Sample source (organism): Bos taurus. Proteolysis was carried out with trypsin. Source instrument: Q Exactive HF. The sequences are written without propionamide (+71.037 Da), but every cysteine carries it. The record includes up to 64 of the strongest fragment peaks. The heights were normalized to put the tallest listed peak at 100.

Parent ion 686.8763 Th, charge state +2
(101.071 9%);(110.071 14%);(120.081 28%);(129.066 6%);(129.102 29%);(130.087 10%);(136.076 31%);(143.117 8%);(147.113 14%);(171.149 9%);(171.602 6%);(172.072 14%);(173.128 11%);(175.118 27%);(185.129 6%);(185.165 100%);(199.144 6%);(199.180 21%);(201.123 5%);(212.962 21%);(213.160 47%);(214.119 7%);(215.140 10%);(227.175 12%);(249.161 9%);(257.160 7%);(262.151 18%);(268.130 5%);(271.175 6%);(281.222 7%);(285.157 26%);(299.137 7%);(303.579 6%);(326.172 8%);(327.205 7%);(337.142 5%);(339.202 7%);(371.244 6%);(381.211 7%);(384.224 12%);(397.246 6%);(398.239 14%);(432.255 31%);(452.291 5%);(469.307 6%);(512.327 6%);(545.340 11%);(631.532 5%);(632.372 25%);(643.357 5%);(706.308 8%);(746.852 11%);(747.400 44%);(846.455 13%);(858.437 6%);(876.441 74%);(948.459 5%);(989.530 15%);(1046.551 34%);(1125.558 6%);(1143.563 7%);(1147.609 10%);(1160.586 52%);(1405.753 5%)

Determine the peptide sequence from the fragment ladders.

Neutral precursor mass: 1371.738 Da, from m/z 686.8763 at charge 2+.

y fragments, read from the C-terminus, starting with one water and one proton (19.018):
y1 175.118: +156.100 = R
y2 262.151: +87.033 = S
y4 432.255: +170.104 = tentatively A + V, or G + L/I, order unknown
y5 545.340: +113.085 = L/I
y6 632.372: +87.032 = S
y7 747.400: +115.028 = D
y8 876.441: +129.041 = E
y9 989.530: +113.089 = L/I
y10 1046.551: +57.021 = G
y11 1160.586: +114.035 = N
Delta (MH+ - last y): 212.16 = tentatively L/I + V, order unknown

b series, N-terminal end first, starting from the mass of a proton (1.007):
b2 213.160: +212.153 = tentatively L/I + V, order unknown
b3 327.205: +114.045 = N
b4 384.224: +57.019 = G

Result: <gap 212.153>NGLEDSL<gap 170.104>SR, incomplete where a mass is shown. Mass does not tell L from I, so L stands for either.

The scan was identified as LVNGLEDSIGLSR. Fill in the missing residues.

212.153 Da is LV, whose residues add up to 212.152.
170.104 Da is GL, whose residues add up to 170.106.
Peptide mass: 1371.736 Da (calculated).

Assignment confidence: near certain, 99%
What each peak is: internal NG 172.072, internal SI-CO 173.128, y1 175.118, a2 185.165, internal SI 201.123, b2 213.160, internal VN 214.119, y2 262.151, internal NGL 285.157, b3 327.205, b4 384.224, y4 432.255, y5 545.340, y6 632.372, y7 747.400, y8-H2O 858.437, y8 876.441, y9 989.530, y10 1046.551, y11-NH3 1143.563, y11 1160.586